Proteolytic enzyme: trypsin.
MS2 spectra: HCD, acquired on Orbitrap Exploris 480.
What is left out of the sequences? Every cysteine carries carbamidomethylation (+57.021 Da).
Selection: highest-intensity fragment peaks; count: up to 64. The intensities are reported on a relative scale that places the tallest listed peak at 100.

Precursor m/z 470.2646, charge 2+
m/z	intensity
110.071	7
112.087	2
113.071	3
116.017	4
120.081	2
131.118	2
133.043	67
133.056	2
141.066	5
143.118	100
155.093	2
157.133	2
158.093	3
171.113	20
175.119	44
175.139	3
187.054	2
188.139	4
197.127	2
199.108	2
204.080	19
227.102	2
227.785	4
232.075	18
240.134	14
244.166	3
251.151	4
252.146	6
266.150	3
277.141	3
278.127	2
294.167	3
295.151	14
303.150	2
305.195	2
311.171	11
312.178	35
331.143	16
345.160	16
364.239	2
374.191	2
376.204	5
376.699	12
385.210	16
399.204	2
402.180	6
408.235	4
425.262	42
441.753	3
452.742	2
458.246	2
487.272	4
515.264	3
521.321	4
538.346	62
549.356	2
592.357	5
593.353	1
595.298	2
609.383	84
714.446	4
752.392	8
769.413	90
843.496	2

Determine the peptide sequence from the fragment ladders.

Precursor m/z 470.2646, charge 2+, neutral mass 938.515 Da.

y ions: C-terminus first, starting mass water plus a proton (19.018):
y1 175.119: +156.101 = R
y2 312.178: +137.059 = H
y3 425.262: +113.084 = L/I
y4 538.346: +113.084 = L/I
y5 609.383: +71.037 = A
y6 769.413: +160.030 = C(+57.02)
Delta (MH+ - last y): 170.11 = a gap that could be A + V, or G + L/I

b ions in order from the N-terminus, measured from a proton (1.007):
b2 171.113: +170.106 = a gap that could be A + V, or G + L/I
b3 331.143: +160.030 = C(+57.02)
b4 402.180: +71.037 = A
b5 515.264: +113.084 = L/I
Between the last b ion and the whole peptide (MH+ - H2O): 406.25 = an open gap

Together the steps give <170.106>CALLHR, with each open stretch written as its mass. I and L are not distinguished.

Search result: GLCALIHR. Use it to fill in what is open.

Gap 170.106 -> GL (170.106)
Peptide mass: 938.512 Da (calculated).

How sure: confident, 99%
Peak annotations: [(175.119, "y1"), (312.178, "y2"), (425.262, "y3"), (538.346, "y4"), (609.383, "y5"), (305.195, "y5 2+"), (769.413, "y6"), (385.210, "y6 2+"), (441.753, "y7 2+"), (171.113, "b2"), (331.143, "b3"), (402.180, "b4"), (515.264, "b5"), (158.093, "y1-NH3"), (294.167, "y2-H2O"), (295.151, "y2-NH3"), (408.235, "y3-NH3"), (521.321, "y4-NH3"), (592.357, "y5-NH3"), (752.392, "y6-NH3"), (376.699, "y6-NH3 2+"), (143.118, "a2"), (303.150, "a3"), (487.272, "a5"), (204.080, "internal CA-CO"), (232.075, "internal CA"), (251.151, "internal IH"), (345.160, "internal LCA"), (458.246, "internal LCAL"), (110.071, "imm(H)"), (112.087, "imm(R-NH3)"), (133.043, "imm(C(cam))")]